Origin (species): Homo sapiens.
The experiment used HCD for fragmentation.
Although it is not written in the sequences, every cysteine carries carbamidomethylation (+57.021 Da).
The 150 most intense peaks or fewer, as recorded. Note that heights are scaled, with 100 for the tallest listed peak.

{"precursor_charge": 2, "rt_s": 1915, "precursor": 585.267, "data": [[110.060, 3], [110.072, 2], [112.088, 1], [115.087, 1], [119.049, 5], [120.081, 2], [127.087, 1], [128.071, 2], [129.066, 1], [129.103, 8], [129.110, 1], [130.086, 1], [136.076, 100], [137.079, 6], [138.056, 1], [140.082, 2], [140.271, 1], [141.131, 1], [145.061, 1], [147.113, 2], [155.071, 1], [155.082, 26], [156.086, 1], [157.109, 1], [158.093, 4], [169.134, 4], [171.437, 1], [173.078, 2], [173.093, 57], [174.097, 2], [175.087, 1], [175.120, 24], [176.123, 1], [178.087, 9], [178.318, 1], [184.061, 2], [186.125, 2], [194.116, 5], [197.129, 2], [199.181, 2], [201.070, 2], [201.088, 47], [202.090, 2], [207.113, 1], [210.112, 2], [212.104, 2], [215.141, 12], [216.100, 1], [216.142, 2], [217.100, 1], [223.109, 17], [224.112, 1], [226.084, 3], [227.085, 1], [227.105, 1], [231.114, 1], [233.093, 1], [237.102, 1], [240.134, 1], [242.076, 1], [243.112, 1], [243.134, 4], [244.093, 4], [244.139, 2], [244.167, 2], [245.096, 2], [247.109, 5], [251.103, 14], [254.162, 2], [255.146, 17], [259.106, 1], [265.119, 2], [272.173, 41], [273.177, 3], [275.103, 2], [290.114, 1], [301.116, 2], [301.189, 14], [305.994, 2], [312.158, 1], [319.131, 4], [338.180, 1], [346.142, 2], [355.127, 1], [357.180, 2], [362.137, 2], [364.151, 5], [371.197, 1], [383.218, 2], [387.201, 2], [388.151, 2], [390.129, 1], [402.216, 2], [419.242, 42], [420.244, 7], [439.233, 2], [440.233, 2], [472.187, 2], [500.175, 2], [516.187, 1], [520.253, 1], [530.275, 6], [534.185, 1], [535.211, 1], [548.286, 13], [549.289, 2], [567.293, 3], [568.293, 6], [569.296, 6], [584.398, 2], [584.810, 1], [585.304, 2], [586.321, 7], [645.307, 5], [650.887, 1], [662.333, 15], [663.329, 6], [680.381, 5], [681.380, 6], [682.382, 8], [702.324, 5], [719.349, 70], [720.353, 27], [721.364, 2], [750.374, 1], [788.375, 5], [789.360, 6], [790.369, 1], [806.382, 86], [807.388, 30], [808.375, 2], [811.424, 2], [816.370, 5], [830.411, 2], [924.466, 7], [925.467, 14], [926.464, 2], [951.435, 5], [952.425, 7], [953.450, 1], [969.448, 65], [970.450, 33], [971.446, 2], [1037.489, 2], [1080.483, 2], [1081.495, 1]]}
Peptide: AEYSGNEFPR (firm)
Modified residues: none
Chemical formula: C51H72N14O18
Theoretical neutral mass: 1168.5149 Da
Explained intensity: 74%
Bond coverage: 8 of 9
From protein: Outer dense fiber protein 4 (ODF4, Q2M2E3)
Location: 3-12
Taxon: Homo sapiens
Neutral mass: 1168.519 Da
Residues whose order the peaks leave open: A1-E2
Marked peaks: 136.08 [imm Y], 806.38 [y7], 719.35 [y6], 969.45 [y8], 173.09 [a2], 201.09 [b2], 419.24 [y3], 272.17 [y2], 970.45 [y8 isotope], 807.39 [y7 isotope], 720.35 [y6 isotope], 175.12 [y1], 255.15 [y2-NH3], 223.11 [int(YS-CO)], 662.33 [y5], 251.10 [int(YS)], 548.29 [y4], 420.24 [y3 isotope], 952.43 [y8-NH3], 789.36 [y7-NH3], 530.28 [y4-H2O], 137.08 [imm Y isotope], 702.32 [y6-NH3], 788.38 [y7-H2O], 951.44 [y8-H2O], 645.31 [y5-NH3], 364.15 [b3], 244.09 [int(NE)], 158.09 [y1-NH3], 226.08 [int(NE-H2O)], 273.18 [y2 isotope], 971.45 [y8 2nd isotope], 549.29 [y4 isotope], 202.09 [b2 isotope], 120.08 [imm F], 1080.48 [y9-H2O], 402.22 [y3-NH3], 301.12 [int(GNE)], 254.16 [y2-H2O], 388.15 [int(SGNE)], 174.10 [a2 isotope], 346.14 [b3-H2O], 1081.50 [y9-H2O isotope], 790.37 [y7-NH3 isotope], 259.11 [int(SGN)], 224.11 [int(YS-CO) isotope], 157.11 [y1-H2O], 176.12 [y1 isotope], 233.09 [int(YS-H2O)], 216.10 [int(NE-CO)], 112.09 [imm R-NH3], 145.06 [int(SG)]